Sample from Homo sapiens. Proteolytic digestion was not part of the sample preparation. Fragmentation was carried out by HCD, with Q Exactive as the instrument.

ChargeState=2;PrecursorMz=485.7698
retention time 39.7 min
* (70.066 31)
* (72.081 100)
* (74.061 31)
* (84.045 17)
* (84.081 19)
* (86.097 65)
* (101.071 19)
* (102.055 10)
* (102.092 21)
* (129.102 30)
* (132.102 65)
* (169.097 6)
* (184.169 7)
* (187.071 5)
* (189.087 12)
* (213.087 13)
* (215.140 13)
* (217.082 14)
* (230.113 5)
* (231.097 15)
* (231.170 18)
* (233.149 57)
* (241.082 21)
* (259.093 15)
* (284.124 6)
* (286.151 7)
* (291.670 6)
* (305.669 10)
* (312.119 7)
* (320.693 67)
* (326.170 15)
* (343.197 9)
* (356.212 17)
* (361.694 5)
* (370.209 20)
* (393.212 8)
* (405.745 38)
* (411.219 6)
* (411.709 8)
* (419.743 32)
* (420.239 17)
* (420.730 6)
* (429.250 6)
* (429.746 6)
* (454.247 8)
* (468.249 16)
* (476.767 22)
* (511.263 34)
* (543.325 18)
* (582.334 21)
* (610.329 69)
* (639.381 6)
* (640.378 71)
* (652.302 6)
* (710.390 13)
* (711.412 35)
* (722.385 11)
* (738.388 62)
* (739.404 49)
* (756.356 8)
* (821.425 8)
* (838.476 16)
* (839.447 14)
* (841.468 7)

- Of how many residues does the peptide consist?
  Length: 9 residues.

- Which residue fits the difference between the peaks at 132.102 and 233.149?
  The peaks are 101.047 apart, matching threonine (T) with residue mass 101.048.

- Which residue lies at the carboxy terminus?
  L/I (leucine or isoleucine).

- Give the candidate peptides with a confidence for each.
  1) REPAGVQTL | 99%

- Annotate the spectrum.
  72.081 Imm-V
610.329 b6
86.097 Imm-L/I
132.102 y1
738.388 b7
233.149 y2
511.263 b5
74.061 Imm-T
70.066 Imm-P
476.767 p-18^2
582.334 a6
101.071 Imm-Q
84.045 Imm-E-18
215.140 y2-18
710.390 a7
305.669 b6^2
102.055 Imm-E
343.197 y3-18
411.709 b8-17^2
821.425 b8-18
286.151 b2
411.219 b8-18^2
169.097 int. PA
230.113 int. QT